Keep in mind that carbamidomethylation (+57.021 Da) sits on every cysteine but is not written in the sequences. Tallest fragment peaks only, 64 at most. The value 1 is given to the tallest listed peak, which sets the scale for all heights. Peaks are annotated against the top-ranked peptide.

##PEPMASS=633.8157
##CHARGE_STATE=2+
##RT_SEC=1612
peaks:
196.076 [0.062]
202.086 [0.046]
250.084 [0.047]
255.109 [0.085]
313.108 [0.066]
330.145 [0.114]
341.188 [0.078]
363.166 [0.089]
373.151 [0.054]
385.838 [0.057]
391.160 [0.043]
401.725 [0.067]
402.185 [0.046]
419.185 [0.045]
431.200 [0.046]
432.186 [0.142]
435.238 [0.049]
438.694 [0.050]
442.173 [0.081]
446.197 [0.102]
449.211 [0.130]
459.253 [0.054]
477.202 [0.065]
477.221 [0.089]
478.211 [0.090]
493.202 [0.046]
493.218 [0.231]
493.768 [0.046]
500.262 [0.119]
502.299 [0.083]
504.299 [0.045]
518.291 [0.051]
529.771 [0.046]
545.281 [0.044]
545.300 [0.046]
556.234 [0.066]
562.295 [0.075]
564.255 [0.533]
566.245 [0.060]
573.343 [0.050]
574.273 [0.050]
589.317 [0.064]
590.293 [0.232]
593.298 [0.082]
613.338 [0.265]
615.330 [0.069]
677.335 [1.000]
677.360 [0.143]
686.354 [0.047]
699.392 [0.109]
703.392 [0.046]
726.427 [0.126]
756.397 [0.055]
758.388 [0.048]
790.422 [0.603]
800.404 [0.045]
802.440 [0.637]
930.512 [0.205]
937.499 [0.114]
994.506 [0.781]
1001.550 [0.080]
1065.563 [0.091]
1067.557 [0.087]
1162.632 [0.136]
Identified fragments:
  493.22 y4
  564.26 y5
  677.34 y6
  790.42 y7
  937.50 y8
  994.51 y9
  1065.56 y10
  202.09 b2
  330.15 b4
  477.20 b5
  590.29 b6
  613.34 y6-64
  726.43 y7-64
  930.51 y9-64
  1001.55 y10-64
  255.11 b3-18
  313.11 b4-17
  686.35 b7-17
  756.40 b8-18
  449.21 a5
  562.30 a6
  363.17 internal SAGF
Likeliest peptide: NSAGFIIAGM(+15.99)NR
Posterior probability: 99%
Other candidates: n/a
Modified residues: oxidation on M10 | Bond coverage: 7 of 11 | Protein: Stalk cross-band protein StpB (stpB, A0A0H3CAY8) | Position in protein: 282-293 | Protein's organism: Caulobacter vibrioides | Order not fixed by the main ion series: N1-S2, G9-R12

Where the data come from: The biological material was derived from Caulobacter vibrioides NA1000. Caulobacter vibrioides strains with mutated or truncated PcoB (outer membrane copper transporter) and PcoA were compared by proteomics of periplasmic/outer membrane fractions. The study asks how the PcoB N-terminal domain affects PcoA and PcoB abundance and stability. Recorded for this sample: strain: NA1000; medium: PYE. Peptides were produced with trypsin as the protease. The instrument used was timsTOF Pro.